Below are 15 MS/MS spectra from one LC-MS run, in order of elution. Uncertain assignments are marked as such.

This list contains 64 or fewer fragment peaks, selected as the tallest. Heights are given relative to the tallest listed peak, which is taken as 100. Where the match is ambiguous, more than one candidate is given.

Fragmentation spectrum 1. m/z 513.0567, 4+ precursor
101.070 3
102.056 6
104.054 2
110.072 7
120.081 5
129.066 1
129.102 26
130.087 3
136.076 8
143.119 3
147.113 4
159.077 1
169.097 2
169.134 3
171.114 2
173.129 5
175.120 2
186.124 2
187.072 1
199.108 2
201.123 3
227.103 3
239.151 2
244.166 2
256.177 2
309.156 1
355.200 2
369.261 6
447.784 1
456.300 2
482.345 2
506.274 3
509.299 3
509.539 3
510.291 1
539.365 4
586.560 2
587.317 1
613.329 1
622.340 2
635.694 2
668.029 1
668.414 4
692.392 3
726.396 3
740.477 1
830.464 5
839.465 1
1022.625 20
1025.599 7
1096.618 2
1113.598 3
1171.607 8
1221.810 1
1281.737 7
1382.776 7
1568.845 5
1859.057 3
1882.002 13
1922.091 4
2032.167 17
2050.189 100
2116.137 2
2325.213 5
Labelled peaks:
mz,ion
102.056,a_1
129.102,y_1-H2O
130.087,y_1-NH3
147.113,y_1
171.114,y_3^2
244.166,y_2
1025.599,y_9
1096.618,y_10
1281.737,b_12
1382.776,b_13
Likeliest peptide: EKVKPTAAKAKETPKTPPK
Confidence in the match: very likely, 90%
Modifications: none
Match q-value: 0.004
Organism: Mus musculus
Measured neutral mass: 2048.198 Da

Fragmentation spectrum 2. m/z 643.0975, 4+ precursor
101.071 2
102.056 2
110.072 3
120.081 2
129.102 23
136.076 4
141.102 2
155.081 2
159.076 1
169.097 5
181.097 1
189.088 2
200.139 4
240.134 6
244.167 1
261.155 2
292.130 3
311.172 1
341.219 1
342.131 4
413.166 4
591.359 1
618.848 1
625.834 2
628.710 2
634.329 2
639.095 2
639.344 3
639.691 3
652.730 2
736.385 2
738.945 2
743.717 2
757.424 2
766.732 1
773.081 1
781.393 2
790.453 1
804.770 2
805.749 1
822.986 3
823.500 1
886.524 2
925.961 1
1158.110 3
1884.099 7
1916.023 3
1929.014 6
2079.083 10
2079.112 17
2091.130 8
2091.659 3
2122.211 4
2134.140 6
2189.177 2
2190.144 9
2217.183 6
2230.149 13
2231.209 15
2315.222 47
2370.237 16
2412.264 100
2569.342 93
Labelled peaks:
mz,ion
101.071,immonium Q
129.102,y_1-H2O
136.076,immonium Y
200.139,b_2
244.167,y_2
341.219,y_3
639.344,y_19^3
736.385,y_21^3
743.717,b_21^3
1916.023,y_19
2079.112,y_20
2189.177,y_21-H2O
2190.144,y_21-NH3
2370.237,y_22
Likeliest peptide: AKYQYGGLNSGRPVTPPRTANPPK
Confidence in the match: likely, 80%
Other contenders: another sequence or form - long shot, 20%
Measured neutral mass: 2568.361 Da

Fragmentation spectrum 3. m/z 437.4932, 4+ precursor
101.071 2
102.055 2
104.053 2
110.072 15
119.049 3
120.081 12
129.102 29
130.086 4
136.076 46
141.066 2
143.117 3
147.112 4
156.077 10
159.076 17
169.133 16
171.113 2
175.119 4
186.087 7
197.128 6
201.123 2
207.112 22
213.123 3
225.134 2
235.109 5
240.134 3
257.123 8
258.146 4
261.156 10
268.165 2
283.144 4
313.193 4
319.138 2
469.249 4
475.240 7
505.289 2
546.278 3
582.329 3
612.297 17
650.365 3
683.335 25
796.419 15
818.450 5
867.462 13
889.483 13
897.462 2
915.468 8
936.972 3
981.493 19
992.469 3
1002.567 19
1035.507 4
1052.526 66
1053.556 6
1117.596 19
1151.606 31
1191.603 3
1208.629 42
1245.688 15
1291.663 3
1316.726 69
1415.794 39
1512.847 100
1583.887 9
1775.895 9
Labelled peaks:
mz,ion
136.076,immonium Y
141.066,int. AS-H2O
143.117,int. VA-CO
159.076,int. AS
169.133,int. PV-CO
171.113,int. VA
175.119,y_1
197.128,int. PV
207.112,a_2
235.109,b_2
268.165,int. APV
818.450,y_7
889.483,y_8
1002.567,y_9
1117.596,y_10
1245.688,y_11
1316.726,y_12
1415.794,y_13
1512.847,y_14
1583.887,y_15
Likeliest peptide: YAPVAKDLASRDVVSR
Confidence in the match: near certain, 98%
Modifications: none
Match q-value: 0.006
Organism: Mus musculus
Measured neutral mass: 1745.944 Da

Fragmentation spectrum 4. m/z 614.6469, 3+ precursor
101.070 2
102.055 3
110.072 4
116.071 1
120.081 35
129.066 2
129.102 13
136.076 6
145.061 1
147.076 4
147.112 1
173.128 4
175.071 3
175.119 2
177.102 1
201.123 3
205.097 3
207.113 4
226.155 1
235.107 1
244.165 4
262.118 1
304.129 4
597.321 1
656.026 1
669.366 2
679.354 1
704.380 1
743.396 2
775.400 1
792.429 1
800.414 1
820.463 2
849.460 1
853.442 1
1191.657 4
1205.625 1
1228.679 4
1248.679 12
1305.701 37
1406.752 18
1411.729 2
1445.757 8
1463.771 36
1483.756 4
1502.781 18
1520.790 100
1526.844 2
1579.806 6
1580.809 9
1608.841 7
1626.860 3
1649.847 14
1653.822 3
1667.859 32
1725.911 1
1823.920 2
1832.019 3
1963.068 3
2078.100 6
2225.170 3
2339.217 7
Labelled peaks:
mz,ion
120.081,immonium F
145.061,int. GS
147.076,a_2
175.071,b_2
175.119,y_1
177.102,int. FG-CO
205.097,int. FG
207.113,int. SF-CO
235.107,int. SF
262.118,int. FGG
304.129,b_3-H2O
679.354,y_7
792.429,y_8
1191.657,y_12
1248.679,y_13
1305.701,y_14
1406.752,y_15
1445.757,y_16-H2O
1463.771,y_16
1502.781,y_17-H2O
1520.790,y_17
1649.847,y_18-H2O
1667.859,y_18
Likeliest peptide: SSFGGTGGGSVRIGSGGVFR
Confidence in the match: near certain, 99%
Modifications: none
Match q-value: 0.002
Organism: Mus musculus
Measured neutral mass: 1840.919 Da

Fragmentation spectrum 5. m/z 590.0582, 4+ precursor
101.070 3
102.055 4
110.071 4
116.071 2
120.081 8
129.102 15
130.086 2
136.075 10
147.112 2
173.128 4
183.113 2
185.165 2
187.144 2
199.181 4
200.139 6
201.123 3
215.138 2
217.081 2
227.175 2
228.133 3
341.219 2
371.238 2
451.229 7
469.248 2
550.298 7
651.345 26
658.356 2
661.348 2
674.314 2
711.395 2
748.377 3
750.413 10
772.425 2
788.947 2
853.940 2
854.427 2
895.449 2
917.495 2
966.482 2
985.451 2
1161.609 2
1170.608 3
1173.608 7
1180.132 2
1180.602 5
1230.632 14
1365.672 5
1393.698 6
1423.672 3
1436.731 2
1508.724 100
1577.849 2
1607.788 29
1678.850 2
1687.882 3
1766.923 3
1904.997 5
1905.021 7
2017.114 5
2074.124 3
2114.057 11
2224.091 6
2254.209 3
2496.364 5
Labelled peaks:
mz,ion
102.055,immonium E
110.071,immonium H
120.081,immonium F
136.075,immonium Y
173.128,int. VT-CO
183.113,int. VT-H2O
201.123,int. VT
451.229,y_3
550.298,y_4
651.345,y_5
750.413,y_6
853.940,b_15^2
854.427,y_15^2
895.449,b_16-H2O^2
1173.608,b_10
1230.632,b_11
1393.698,b_12
1508.724,b_13
1607.788,b_14
Likeliest peptide: HARERVTPPEGYDVVTVFRE
Confidence in the match: very likely, 90%
Modifications: none
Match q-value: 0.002
Organism: Mus musculus
Measured neutral mass: 2356.204 Da

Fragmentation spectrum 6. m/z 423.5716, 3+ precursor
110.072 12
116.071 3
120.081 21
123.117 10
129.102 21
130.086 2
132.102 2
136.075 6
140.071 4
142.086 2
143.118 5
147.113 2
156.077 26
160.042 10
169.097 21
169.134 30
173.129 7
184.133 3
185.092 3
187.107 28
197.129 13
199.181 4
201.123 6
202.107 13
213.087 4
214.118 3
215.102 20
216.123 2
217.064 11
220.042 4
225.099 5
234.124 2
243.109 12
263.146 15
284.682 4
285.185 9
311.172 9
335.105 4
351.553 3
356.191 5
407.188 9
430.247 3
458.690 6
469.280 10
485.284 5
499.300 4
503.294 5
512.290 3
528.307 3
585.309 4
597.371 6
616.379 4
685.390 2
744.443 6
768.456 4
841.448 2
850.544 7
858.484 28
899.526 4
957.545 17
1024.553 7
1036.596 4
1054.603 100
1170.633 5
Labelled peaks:
mz,ion
110.072,immonium H
120.081,immonium F
156.077,y_1
169.134,int. PV-CO
173.129,int. LS-CO
185.092,int. DP-CO
187.107,a_2
197.129,int. PV
201.123,int. LS
213.087,int. DP
214.118,int. VN
215.102,b_2
225.099,y_2-H2O
243.109,y_2
311.172,int. PVN
356.191,y_3
469.280,y_4
503.294,int. NFKL
585.309,y_10^2
597.371,y_5
744.443,y_6
841.448,y_7-NH3
858.484,y_7
957.545,y_8
1036.596,y_9-H2O
1054.603,y_9
Likeliest peptide: VDPVNFKLLSH
Confidence in the match: near certain, 99%
Modifications: none
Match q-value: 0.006
Measured neutral mass: 1267.693 Da

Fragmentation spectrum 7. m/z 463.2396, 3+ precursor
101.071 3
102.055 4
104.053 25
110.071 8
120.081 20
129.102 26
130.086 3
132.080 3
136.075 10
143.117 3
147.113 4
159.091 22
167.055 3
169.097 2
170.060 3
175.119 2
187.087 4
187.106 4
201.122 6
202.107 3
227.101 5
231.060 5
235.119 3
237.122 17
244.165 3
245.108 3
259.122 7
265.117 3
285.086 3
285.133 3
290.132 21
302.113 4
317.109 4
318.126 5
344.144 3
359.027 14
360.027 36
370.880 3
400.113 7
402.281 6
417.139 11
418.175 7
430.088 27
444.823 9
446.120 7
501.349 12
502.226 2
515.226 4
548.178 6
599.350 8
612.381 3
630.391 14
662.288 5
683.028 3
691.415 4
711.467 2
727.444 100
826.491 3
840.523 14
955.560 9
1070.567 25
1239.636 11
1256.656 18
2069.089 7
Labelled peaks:
mz,ion
102.055,immonium E
104.053,immonium M
129.102,y_1-H2O
130.086,y_1-NH3
147.113,y_1
159.091,immonium W
227.101,int. PE
231.060,int. DD
290.132,a_2
302.113,int. WD
318.126,b_2
344.144,int. DDL
402.281,y_3
417.139,int. WDD
501.349,y_4
548.178,b_4
612.381,y_5-H2O
630.391,y_5
727.444,y_6
840.523,y_7
955.560,y_8
1239.636,y_10-NH3
1256.656,y_10
Likeliest peptide: MWDDLPEVVRK
Confidence in the match: near certain, 99%
Modifications: none
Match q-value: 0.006
Organism: Mus musculus
Measured neutral mass: 1386.697 Da

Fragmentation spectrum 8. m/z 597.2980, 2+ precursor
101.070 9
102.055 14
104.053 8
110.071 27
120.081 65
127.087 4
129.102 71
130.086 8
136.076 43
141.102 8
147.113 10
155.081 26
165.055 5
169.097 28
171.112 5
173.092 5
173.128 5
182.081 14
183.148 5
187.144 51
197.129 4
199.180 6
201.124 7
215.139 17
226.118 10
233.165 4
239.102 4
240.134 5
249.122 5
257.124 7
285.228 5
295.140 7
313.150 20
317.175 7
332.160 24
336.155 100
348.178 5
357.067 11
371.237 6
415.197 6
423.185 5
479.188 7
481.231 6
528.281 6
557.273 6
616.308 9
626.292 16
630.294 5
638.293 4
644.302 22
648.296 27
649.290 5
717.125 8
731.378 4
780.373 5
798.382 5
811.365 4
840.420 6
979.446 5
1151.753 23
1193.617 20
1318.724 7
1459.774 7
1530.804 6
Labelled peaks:
mz,ion
136.076,immonium Y
182.081,y_1
187.144,a_2
197.129,b_2-H2O
215.139,b_2
226.118,int. PAG
239.102,y_2
313.150,int. PAGS
332.160,int. PAY
336.155,y_3
423.185,y_4
528.281,b_5-H2O
557.273,int. PAYPAG
630.294,y_7-H2O
648.296,y_7
811.365,y_8
840.420,b_9-H2O
979.446,y_10
Likeliest peptide: TIPAYPAGSPGY
Confidence in the match: near certain, 99%
Modifications: none
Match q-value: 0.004
Organism: Mus musculus
Measured neutral mass: 1192.581 Da

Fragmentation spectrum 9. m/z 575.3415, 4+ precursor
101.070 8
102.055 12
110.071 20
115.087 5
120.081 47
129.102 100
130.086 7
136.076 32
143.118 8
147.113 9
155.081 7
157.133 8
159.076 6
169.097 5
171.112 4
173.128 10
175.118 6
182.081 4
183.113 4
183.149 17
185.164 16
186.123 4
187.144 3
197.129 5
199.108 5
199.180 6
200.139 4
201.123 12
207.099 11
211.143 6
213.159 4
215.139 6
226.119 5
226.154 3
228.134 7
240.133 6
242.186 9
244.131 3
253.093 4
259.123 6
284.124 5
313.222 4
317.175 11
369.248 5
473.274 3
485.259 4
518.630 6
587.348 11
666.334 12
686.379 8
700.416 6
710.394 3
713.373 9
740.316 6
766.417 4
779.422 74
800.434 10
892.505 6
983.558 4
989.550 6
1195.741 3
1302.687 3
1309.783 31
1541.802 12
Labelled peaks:
mz,ion
120.081,immonium F
197.129,b_4-NH3^2
242.186,b_2
313.222,b_3
666.334,y_6
686.379,y_20^3
779.422,y_7
892.505,y_8
989.550,y_9
1195.741,b_12
1309.783,b_13
Likeliest peptide: LKAPTIVGKSSLNPILFRGVGM
Confidence in the match: very likely, 90%
Modifications: none
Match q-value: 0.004
Organism: Mus musculus
Measured neutral mass: 2297.337 Da

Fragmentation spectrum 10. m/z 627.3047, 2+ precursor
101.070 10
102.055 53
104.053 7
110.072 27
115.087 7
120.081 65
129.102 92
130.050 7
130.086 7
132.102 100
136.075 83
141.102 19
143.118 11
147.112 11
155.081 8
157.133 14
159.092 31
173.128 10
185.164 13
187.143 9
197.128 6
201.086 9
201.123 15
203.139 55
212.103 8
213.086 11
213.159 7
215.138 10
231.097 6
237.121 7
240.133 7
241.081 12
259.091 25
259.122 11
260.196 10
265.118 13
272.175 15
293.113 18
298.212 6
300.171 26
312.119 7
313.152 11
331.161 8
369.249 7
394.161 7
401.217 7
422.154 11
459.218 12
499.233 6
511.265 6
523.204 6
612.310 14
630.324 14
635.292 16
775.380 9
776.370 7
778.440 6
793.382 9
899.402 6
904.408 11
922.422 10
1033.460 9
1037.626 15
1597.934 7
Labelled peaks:
mz,ion
101.070,immonium Q
102.055,immonium E
132.102,y_1
136.075,immonium Y
159.092,immonium W
203.139,y_2
272.175,a_2
300.171,b_2
313.152,int. TQT-H2O
331.161,int. TQT
394.161,int. TYE
401.217,b_3
422.154,int. YEE
511.265,b_4-H2O
523.204,int. TYEE
612.310,b_5-H2O
630.324,b_5
775.380,b_6-H2O
776.370,b_6-NH3
793.382,b_6
904.408,b_7-H2O
922.422,b_7
1033.460,b_8-H2O
Likeliest peptide: IWTQTYEEAL
Confidence in the match: near certain, 99%
Modifications: none
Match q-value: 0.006
Organism: Mus musculus
Measured neutral mass: 1252.595 Da

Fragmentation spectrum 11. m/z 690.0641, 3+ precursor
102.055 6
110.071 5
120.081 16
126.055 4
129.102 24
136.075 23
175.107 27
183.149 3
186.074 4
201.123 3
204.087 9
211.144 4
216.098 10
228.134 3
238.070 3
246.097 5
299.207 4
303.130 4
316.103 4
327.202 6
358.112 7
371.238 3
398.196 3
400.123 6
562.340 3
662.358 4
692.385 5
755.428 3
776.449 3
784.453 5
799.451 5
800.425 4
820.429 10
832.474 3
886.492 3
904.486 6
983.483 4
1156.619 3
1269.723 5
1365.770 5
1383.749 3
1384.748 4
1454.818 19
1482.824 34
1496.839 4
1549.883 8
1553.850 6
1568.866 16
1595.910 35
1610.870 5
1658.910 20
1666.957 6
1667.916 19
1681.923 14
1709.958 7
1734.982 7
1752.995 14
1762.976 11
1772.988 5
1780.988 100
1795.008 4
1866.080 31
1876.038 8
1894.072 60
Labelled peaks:
mz,ion
102.055,immonium E
175.107,y_2
201.123,int. SL
216.098,b_2
228.134,int. LGG
303.130,b_3
327.202,y_4-H2O
692.385,b_13^2
800.425,b_7
1269.723,b_11
1383.749,b_13
1384.748,b_13+i
1482.824,b_14
1595.910,b_15
1666.957,b_16
1752.995,a_18
1762.976,b_18-H2O
1780.988,b_18
1866.080,a_19
1894.072,b_19
Likeliest peptide: SQSLLDRKEVLGGVIAGGLVG
Confidence in the match: near certain, 99%
Modifications: none
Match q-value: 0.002
Organism: Mus musculus
Measured neutral mass: 2067.170 Da

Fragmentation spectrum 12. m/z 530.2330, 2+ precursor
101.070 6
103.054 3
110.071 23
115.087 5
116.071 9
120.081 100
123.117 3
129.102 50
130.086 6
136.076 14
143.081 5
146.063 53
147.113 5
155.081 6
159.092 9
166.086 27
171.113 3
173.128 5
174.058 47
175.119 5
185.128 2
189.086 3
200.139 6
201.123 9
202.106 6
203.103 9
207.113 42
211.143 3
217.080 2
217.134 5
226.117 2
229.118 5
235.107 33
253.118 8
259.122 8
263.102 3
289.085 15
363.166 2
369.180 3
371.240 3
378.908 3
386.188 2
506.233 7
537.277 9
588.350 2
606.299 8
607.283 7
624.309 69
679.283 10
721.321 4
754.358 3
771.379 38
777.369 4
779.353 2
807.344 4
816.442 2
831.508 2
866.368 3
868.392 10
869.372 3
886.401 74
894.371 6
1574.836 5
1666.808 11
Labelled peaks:
mz,ion
101.070,immonium Q
120.081,immonium F
146.063,a_1
166.086,y_1
174.058,b_1
235.107,y_2-H2O
253.118,y_2
263.102,int. DF
289.085,b_2
363.166,y_3-H2O
386.188,y_6^2
506.233,int. DFSR
537.277,y_4
606.299,y_5-H2O
607.283,y_5-NH3
624.309,y_5
679.283,b_5
754.358,y_6-NH3
771.379,y_6
779.353,a_6
807.344,b_6
868.392,y_7-H2O
869.372,y_7-NH3
886.401,y_7
894.371,b_7
Likeliest peptide: [Acetyl]-MDFSRQSF
Confidence in the match: near certain, 99%
Modifications: acetylation on the N-terminus
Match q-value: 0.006
Organism: Mus musculus
Measured neutral mass: 1058.451 Da

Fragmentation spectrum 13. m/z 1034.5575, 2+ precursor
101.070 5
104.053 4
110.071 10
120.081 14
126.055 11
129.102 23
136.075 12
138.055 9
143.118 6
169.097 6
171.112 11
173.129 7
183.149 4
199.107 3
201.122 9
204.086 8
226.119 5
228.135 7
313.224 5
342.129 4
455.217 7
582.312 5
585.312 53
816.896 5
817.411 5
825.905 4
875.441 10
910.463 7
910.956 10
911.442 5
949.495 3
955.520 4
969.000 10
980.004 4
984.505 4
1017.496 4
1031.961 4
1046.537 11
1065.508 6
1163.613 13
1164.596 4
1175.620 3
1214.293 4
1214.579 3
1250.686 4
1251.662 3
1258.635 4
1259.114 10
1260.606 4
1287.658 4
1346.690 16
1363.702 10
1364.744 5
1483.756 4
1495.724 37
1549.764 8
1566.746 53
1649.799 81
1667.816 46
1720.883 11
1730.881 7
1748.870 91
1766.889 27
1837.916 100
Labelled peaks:
mz,ion
104.053,immonium M
143.118,int. VA-CO
171.112,int. VA
173.129,int. TV-CO
201.122,int. TV
582.312,b_10^2
585.312,b_4
825.905,b_15-NH3^2
875.441,b_16-NH3^2
910.463,b_17-H2O^2
910.956,b_17-NH3^2
969.000,b_18^2
1046.537,b_9-H2O
1163.613,b_10
1346.690,b_12-H2O
1483.756,y_15
1495.724,b_13
1549.764,b_14-NH3
1566.746,b_14
1649.799,b_15-H2O
1667.816,b_15
1748.870,b_16-H2O
1766.889,b_16
1837.916,b_17
Likeliest peptide: LRWEPPPSTVSNMATVAVL
Confidence in the match: very likely, 90%
Modifications: none
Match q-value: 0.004
Organism: Mus musculus
Measured neutral mass: 2067.100 Da

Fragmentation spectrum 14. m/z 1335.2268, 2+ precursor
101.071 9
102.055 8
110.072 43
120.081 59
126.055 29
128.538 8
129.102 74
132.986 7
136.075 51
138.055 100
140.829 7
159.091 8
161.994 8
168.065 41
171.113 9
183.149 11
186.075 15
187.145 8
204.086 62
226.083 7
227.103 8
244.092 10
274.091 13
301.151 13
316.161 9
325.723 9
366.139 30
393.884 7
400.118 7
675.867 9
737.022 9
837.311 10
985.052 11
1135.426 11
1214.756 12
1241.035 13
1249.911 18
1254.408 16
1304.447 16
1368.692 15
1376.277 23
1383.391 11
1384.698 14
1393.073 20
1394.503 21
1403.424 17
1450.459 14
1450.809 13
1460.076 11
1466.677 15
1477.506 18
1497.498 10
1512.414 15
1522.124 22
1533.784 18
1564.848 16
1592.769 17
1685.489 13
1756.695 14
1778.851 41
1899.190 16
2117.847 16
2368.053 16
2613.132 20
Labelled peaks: -
Likeliest peptide: no reliable match
Measured neutral mass: 2668.439 Da

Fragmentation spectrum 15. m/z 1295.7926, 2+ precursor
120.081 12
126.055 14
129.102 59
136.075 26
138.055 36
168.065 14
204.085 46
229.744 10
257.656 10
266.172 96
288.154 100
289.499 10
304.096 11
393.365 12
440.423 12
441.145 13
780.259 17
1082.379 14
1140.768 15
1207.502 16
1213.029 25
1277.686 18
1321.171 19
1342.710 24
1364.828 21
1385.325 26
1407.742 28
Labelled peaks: -
Likeliest peptide: not identified
Measured neutral mass: 2589.571 Da

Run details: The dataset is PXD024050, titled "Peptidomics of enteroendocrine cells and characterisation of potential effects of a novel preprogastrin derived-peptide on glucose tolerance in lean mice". Sample source (organism): Mus musculus. Digestion protocol: none (no protease). Acquisition instrument: Q Exactive.